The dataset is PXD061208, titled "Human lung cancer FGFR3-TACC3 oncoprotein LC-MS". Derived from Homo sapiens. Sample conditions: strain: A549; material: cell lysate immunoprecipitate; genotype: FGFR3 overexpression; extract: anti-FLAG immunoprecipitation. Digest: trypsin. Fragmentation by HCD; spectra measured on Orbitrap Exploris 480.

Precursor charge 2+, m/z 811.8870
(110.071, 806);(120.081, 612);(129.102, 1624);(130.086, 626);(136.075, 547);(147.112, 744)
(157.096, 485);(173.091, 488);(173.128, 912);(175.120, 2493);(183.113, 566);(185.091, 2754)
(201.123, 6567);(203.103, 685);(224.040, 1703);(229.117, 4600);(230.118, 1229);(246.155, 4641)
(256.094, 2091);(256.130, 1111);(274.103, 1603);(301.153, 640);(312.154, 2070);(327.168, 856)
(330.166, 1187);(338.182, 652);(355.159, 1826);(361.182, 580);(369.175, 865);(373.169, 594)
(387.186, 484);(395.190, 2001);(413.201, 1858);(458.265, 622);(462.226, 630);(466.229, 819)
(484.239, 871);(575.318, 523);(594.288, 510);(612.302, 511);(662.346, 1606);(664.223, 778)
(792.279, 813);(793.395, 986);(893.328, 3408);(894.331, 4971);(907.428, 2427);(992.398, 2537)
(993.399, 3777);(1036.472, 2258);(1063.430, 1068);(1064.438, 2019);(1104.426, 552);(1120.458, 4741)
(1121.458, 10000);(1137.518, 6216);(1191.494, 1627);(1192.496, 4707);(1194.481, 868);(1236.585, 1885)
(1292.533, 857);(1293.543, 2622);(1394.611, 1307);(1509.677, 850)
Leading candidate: IN(+0.98)GTVTENMSLTDAR
Probability correct: 0.95
Molecular formula: C65H111N19O27S
Calculated mass: 1621.7618 Da
Precursor mass error: -1.4 ppm
Backbone bonds with an ion: 12 of 14
Precursor neutral mass: 1621.759 Da
Residues whose order the peaks leave open: G3-T4, N8-M9
Peaks accounted for: 201.123 [a2+]; 1137.518 [y10+]; 246.155 [y2+]; 229.117 [b2+]; 175.120 [y1+]; 907.428 [y8+]; 1036.472 [y9+]; 256.094 [int. N(+0.98)GT-H2O]; 312.154 [int. VTE-H2O]; 1236.585 [y11+]; 662.346 [y6+]; 274.103 [int. N(+0.98)GT]; 330.166 [int. VTE]; 369.175 [b4-H2O+]; 1509.677 [y14+]; 462.226 [y4+]; 373.169 [int. N(+0.98)GTV]; 361.182 [y3+]; 575.318 [y5+]; 387.186 [b4+]